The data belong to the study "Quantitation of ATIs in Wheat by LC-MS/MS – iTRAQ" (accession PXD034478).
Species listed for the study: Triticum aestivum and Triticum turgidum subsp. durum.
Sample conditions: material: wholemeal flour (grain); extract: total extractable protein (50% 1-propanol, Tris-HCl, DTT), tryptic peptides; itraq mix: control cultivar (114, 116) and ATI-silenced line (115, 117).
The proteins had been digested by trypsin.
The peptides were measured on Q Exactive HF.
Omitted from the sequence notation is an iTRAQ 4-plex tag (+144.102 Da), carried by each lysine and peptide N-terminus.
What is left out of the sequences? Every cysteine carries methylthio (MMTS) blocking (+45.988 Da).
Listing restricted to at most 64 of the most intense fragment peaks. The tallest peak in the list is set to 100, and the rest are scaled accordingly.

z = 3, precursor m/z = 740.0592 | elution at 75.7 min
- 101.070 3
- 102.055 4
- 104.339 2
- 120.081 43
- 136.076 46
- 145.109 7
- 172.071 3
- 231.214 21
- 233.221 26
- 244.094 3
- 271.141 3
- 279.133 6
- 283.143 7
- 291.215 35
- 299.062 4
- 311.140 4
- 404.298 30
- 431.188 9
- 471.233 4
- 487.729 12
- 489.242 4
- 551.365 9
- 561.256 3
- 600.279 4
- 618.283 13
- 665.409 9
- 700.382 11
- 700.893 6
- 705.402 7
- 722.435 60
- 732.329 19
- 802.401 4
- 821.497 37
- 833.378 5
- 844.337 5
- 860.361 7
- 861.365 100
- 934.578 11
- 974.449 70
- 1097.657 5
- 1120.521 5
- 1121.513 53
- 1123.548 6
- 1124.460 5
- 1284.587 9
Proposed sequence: ENTENEIFYLVGNFLK (tentative, 50%); or ENTENEIFYLVGNFIK (tentative, 50%)
I/L variants: identical fragment masses.
Annotated peaks (best match):
- 101.070 3 "?"
- 102.055 4 "immonium E"
- 104.339 2 "?"
- 120.081 43 "immonium F"
- 136.076 46 "immonium Y"
- 145.109 7 "cleaved tag"
- 172.071 3 "internal GN"
- 231.214 21 "?"
- 233.221 26 "?"
- 244.094 3 "internal EN"
- 271.141 3 "internal VGN"
- 279.133 6 "?"
- 283.143 7 "internal FY-CO"
- 291.215 35 "y1"
- 299.062 4 "?"
- 311.140 4 "internal FY"
- 404.298 30 "y2"
- 431.188 9 "?"
- 471.233 4 "b3-H2O"
- 487.729 12 "?"
- 489.242 4 "b3"
- 551.365 9 "y3"
- 561.256 3 "?"
- 600.279 4 "b4-H2O"
- 618.283 13 "b4"
- 665.409 9 "y4"
- 700.382 11 "?"
- 700.893 6 "?"
- 705.402 7 "y5-NH3"
- 722.435 60 "y5"
- 732.329 19 "b5"
- 802.401 4 "?"
- 821.497 37 "y6"
- 833.378 5 "a6"
- 844.337 5 "b6-NH3"
- 860.361 7 "?"
- 861.365 100 "b6"
- 934.578 11 "y7"
- 974.449 70 "b7"
- 1097.657 5 "y8"
- 1120.521 5 "?"
- 1121.513 53 "b8"
- 1123.548 6 "?"
- 1124.460 5 "?"
- 1284.587 9 "b9"